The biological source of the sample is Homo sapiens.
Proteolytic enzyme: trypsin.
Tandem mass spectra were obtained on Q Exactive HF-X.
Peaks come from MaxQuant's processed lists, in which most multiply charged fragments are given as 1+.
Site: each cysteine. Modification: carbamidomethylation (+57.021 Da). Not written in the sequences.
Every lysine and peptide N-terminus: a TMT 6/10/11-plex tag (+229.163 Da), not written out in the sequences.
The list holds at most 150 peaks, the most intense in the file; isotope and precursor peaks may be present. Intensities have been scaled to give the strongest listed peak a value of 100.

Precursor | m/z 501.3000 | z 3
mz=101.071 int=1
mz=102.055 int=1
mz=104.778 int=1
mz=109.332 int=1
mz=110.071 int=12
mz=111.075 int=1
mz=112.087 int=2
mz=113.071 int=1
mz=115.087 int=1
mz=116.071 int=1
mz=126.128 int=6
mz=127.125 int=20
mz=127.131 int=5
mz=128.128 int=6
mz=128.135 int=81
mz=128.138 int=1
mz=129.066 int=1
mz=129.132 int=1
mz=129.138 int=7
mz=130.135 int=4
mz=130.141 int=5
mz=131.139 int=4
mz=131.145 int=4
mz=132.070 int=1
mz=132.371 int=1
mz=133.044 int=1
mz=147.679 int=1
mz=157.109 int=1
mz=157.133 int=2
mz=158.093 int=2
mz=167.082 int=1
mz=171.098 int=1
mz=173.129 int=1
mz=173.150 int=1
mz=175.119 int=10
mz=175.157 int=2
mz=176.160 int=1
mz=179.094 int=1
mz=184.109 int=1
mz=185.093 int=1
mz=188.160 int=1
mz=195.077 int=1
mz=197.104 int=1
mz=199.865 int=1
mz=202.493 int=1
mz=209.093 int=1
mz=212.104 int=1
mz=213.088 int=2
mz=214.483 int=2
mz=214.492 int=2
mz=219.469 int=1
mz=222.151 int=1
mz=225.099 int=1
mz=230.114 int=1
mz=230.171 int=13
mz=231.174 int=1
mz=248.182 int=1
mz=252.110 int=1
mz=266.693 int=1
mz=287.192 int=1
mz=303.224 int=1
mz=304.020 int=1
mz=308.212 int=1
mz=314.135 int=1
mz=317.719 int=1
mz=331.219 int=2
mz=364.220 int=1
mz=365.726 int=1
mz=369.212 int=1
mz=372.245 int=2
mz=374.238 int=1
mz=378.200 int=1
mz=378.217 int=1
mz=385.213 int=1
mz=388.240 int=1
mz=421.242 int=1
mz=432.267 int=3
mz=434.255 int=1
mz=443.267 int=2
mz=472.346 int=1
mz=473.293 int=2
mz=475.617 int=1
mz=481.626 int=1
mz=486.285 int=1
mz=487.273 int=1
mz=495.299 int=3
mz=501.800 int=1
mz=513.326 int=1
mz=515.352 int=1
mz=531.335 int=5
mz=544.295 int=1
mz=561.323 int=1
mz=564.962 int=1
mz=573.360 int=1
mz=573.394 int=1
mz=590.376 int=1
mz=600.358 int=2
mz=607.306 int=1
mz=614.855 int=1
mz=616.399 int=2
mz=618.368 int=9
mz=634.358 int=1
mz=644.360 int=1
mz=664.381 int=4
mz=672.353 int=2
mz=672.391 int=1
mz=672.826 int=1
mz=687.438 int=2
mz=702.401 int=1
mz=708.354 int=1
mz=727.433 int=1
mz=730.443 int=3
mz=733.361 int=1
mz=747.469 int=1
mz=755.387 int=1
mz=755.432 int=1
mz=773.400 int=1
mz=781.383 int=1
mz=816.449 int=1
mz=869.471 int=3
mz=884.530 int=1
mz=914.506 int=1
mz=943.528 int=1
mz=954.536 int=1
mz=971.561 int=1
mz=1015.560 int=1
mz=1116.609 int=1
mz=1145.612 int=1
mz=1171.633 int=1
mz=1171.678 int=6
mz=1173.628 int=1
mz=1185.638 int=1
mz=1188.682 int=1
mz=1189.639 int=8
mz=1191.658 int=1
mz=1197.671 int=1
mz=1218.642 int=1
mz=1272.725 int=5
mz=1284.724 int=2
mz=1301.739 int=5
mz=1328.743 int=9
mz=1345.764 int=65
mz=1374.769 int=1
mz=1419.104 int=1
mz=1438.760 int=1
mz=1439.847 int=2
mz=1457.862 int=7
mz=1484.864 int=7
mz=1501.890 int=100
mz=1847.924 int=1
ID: TTVSHNTKR
Probability correct: 0.99
Molecular formula: C58[13C]8H114N18[15N]2O19
Cleavages seen: 8 of 8
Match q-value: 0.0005
Protein: NADH-cytochrome b5 reductase 1 (CYB5R1, Q9UHQ9)
Precursor neutral mass: 1500.878 Da
Residues the ladder does not order: none
Assignments: precursor = 1501.89; reporter = 128.14; reporter = 127.13; tag ion = 230.17; imm(H) = 110.07; y1 = 175.12; b4 = 618.37; reporter = 129.14; y8 = 1171.68; reporter = 128.13; reporter = 126.13; reporter = 127.13; b3 = 531.34; reporter = 130.14; reporter = 131.14; reporter = 131.15; reporter = 130.14; b6 = 869.47; b2 = 432.27; y4-17 = 730.44; precursor-18(3+) = 495.30; b1 = 331.22; y3-17 = 616.40; imm(R-17) = 112.09; b4-18 = 600.36; y1-17 = 158.09; a1 = 303.22; b5(2+) = 378.22; y6 = 971.56; y5-17(2+) = 434.26; y2-17 = 515.35; a4 = 590.38; y4-17(2+) = 365.73; y5 = 884.53; b3-18 = 513.33; y4(2+) = 374.24; y4 = 747.47; tag ion+i = 231.17; y6(2+) = 486.29; int. NTK = 573.36; reporter = 128.14; a5 = 727.43; y6-17 = 954.54; y2(2+) = 266.69; reporter = 129.13; b5-18(2+) = 369.21; y3-18(2+) = 308.21; b5 = 755.43; imm(H)+i = 111.08; y1-18 = 157.11